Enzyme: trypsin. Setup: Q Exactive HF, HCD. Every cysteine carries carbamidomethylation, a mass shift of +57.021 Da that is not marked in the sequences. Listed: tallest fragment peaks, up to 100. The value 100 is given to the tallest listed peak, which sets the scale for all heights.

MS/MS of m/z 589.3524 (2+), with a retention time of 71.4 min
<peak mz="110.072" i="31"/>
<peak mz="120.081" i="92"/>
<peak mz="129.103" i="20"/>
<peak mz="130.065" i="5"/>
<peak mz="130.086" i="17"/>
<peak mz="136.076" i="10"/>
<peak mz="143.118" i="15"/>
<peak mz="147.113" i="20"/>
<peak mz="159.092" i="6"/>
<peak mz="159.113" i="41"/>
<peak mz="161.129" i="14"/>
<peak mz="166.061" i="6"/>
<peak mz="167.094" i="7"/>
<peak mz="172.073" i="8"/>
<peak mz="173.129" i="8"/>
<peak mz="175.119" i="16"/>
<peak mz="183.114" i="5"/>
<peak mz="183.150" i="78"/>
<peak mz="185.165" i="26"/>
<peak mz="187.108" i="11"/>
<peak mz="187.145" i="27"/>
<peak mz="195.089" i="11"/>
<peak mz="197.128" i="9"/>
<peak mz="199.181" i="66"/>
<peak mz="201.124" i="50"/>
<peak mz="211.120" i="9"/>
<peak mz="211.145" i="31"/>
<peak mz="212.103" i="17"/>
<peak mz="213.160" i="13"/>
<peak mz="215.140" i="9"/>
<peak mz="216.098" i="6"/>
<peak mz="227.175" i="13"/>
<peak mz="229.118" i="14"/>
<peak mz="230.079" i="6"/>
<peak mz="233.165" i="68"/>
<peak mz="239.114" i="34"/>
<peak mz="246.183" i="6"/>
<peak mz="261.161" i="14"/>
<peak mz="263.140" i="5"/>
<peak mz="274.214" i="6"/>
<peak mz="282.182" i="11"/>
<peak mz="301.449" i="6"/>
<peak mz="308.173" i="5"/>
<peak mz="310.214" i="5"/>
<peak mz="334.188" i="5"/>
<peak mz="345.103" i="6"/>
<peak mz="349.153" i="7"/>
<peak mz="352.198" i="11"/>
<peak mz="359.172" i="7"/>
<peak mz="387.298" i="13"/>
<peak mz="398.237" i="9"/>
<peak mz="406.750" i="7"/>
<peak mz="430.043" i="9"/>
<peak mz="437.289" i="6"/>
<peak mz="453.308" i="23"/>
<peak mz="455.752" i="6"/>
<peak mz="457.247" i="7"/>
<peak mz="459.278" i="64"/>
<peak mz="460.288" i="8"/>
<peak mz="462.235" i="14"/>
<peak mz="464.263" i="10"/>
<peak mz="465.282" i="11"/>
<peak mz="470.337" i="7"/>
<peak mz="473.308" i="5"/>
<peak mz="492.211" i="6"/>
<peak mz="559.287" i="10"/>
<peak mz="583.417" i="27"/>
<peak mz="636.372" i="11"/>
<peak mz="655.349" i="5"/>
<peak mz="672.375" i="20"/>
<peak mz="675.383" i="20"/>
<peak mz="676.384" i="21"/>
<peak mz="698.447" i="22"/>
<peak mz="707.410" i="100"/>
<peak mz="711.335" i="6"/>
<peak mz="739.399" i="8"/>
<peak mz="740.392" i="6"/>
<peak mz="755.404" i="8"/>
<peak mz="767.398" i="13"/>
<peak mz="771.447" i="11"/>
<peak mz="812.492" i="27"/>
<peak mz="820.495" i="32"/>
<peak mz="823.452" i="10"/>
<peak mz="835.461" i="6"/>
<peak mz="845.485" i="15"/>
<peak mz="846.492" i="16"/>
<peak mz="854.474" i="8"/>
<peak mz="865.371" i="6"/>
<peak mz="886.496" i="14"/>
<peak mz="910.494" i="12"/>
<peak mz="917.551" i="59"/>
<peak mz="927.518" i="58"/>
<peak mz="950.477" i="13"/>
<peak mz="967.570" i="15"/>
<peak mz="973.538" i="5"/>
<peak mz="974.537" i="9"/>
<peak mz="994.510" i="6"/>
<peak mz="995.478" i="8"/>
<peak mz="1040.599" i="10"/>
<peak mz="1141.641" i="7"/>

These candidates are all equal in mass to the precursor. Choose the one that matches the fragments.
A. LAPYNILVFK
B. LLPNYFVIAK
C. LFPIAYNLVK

Option C. How many b and y ions does each candidate match? 5 for A, 3 for B and 9 for C.

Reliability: near certain
Fragment assignments: y1 (147.113), y2 (246.183), y4 (473.308), y5 (636.372), y6 (707.410), y7 (820.495), y8 (917.551), y8^2+ (459.278), b2 (261.161), y1-18 (129.103), y1-17 (130.086), a2 (233.165), PIA internal (282.182), AYN internal (349.153), IAYN internal (462.235), PIAYN internal (559.287), PIAYNL internal (672.375), imm(F) (120.081), imm(Y) (136.076)